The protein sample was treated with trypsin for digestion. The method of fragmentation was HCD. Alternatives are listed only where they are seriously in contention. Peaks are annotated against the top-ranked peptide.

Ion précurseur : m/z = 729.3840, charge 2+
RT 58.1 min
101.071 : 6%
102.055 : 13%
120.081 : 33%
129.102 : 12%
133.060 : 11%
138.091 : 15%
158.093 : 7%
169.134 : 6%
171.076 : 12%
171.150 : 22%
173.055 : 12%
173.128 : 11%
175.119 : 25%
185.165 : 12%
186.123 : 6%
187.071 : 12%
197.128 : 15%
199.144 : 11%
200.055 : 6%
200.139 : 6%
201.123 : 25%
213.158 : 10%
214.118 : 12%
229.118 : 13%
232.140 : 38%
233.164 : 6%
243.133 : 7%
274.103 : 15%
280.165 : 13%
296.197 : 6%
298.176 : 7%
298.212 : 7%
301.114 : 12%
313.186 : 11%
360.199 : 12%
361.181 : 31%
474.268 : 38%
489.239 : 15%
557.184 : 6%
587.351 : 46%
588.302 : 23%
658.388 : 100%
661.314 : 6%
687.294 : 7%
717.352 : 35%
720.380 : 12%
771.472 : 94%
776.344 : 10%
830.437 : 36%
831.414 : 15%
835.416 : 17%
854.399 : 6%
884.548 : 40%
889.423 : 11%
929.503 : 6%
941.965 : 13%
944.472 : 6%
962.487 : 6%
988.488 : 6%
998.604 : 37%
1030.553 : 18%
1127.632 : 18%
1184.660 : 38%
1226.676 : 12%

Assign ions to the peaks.
175.119 is y1 | 232.140 is y2 | 361.181 is y3 | 474.268 is y4 | 587.351 is y5 | 658.388 is y6 | 771.472 is y7 | 884.548 is y8 | 998.604 is y9 | 1127.632 is y10 | 1184.660 is y11 | 173.055 is b2 | 274.103 is b3 | 687.294 is b7 | 158.093 is y1-17 | 557.184 is b6-17 | 720.380 is p-18^2 | 187.071 is internal GE | 243.133 is internal LE | 298.212 is internal LLA | 301.114 is internal GEN | 102.055 is immonium E

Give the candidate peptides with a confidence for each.
GN[+0.9840]TGENLLALLEGR
Estimated confidence: very strong

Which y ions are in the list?
y1, y2, y3, y4, y5, y6, y7, y8, y9, y10 and y11.

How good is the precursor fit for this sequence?
With a calculated m/z of 729.3834, the error comes to +0.9 ppm.

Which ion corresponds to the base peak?
The peak at m/z 658.388 is assigned to y6, which represents the last 6 residues (ALLEGR), charge 1+.

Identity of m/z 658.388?
The peak at m/z 658.388 belongs to y6, i.e. the last 6 residues (ALLEGR), charge 1+.